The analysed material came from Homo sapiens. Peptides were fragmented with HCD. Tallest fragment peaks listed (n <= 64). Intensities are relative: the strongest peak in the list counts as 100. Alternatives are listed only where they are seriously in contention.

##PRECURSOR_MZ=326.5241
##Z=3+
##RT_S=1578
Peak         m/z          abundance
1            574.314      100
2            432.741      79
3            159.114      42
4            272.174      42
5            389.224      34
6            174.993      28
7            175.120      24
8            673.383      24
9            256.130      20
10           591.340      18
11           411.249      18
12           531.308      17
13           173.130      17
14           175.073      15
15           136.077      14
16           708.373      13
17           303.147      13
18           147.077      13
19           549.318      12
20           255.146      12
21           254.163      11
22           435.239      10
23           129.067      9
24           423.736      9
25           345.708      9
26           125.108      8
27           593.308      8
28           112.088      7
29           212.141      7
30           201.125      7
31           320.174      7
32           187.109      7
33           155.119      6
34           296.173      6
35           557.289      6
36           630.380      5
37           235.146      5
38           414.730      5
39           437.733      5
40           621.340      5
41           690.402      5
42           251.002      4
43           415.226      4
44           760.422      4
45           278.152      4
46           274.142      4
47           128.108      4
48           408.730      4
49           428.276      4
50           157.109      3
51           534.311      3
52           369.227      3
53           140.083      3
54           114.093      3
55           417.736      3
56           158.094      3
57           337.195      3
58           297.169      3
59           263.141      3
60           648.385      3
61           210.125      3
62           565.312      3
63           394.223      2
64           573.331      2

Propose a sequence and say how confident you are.
LSSVYRPR
Probability correct: 99%

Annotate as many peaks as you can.
112.088: immonium R-NH3; 136.077: immonium Y; 147.077: int. SS-CO; 157.109: y1-H2O; 158.094: y1-NH3; 159.114: int. SV-CO; 173.130: a2; 175.073: int. SS; 175.120: y1; 187.109: int. SV; 201.125: b2; 235.146: int. VY-CO; 254.163: y2-H2O; 255.146: y2-NH3; 256.130: int. SSV-H2O; 263.141: int. VY; 272.174: y2; 274.142: int. SSV; 296.173: y4(2+); 320.174: int. YR; 337.195: y5-NH3(2+); 345.708: y5(2+); 389.224: y6(2+); 411.249: y3-NH3; 423.736: y7-H2O(2+); 428.276: y3; 432.741: y7(2+); 573.331: y4-H2O; 574.314: y4-NH3; 591.340: y4; 673.383: y5-NH3; 760.422: y6-NH3

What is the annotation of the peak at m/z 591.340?
The peak at m/z 591.340 is y4: the last 4 residues (YRPR), charge 1+.